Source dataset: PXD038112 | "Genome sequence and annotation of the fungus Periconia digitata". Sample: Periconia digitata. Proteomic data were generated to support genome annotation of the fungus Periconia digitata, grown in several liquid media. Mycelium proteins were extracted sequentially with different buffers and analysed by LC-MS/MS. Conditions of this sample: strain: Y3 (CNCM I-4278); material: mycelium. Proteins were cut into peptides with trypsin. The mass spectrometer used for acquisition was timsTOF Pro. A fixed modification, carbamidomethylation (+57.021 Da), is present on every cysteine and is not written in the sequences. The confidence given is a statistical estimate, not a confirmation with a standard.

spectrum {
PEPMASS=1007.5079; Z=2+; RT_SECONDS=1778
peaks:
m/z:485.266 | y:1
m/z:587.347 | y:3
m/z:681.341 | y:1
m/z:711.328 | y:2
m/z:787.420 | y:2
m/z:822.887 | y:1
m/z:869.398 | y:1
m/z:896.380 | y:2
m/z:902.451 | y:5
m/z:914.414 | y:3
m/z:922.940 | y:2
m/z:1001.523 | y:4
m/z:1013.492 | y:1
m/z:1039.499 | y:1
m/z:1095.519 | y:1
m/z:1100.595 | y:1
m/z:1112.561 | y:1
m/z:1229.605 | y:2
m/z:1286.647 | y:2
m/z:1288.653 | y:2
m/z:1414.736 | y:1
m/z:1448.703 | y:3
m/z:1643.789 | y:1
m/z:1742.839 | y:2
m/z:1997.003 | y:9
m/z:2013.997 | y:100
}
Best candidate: GLTVNDQGEVVDAEGNVLGK [99%]
Modifications: none
Bond coverage: 11 of 19
Protein: DUF6987 domain-containing protein (PDIGIT_LOCUS2175, A0A9W4U4K5)
Position in protein: 572-591
Species: Periconia digitata
Precursor neutral mass: 2013.001 Da
Labelled peaks: 2013.997: p | 902.451: y9 | 1001.523: y10 | 587.347: y6 | 914.414: b9 | 1286.647: y13 | 1229.605: y12 | 1742.839: y17 | 711.328: b7-NH3 | 787.420: y8 | 1095.519: b11-NH3 | 1414.736: y14 | 1013.492: b10 | 1643.789: y16 | 485.266: b5 | 1100.595: y11 | 1112.561: b11